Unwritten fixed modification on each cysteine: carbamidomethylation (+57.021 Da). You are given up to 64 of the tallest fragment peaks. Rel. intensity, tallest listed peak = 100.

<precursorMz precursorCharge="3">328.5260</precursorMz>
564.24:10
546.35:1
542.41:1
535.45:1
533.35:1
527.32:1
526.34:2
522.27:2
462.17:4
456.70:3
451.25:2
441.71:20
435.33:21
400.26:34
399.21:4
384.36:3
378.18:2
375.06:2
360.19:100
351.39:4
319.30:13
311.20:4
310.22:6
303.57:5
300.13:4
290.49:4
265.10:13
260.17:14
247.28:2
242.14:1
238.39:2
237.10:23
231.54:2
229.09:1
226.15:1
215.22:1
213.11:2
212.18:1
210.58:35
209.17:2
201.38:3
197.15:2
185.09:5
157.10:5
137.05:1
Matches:
1) TYLADVK[Label:13C(6)15N(2)]R[Label:13C(6)15N(4)] (firm, 99%)
Protein's organism: Staphylococcus aureus
Fragment matches:
mz,ion
185.09,y_1
210.58,y_3++
237.10,a_2
265.10,b_2
360.19,y_6++
378.18,b_3
400.26,b_7++
441.71,y_7++
564.24,b_5

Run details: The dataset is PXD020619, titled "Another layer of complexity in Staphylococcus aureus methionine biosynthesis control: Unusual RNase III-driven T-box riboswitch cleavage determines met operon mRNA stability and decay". Sample organism: Staphylococcus aureus subsp. aureus str. Newman. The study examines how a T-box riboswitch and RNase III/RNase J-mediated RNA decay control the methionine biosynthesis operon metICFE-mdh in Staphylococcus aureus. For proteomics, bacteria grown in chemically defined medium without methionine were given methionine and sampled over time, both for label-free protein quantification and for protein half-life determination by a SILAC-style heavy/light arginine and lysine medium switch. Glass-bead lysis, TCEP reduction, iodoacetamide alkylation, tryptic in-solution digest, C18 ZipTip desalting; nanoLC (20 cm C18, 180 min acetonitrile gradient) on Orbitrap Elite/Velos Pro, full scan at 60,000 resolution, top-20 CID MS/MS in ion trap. Sample conditions: strain: Newman; material: cells; medium: chemically defined medium without methionine; treatment: methionine addition after methionine deprivation; dose: 10 mM methionine. The proteins had been digested by trypsin. The fragment scans are low resolution (about ±0.5 m/z).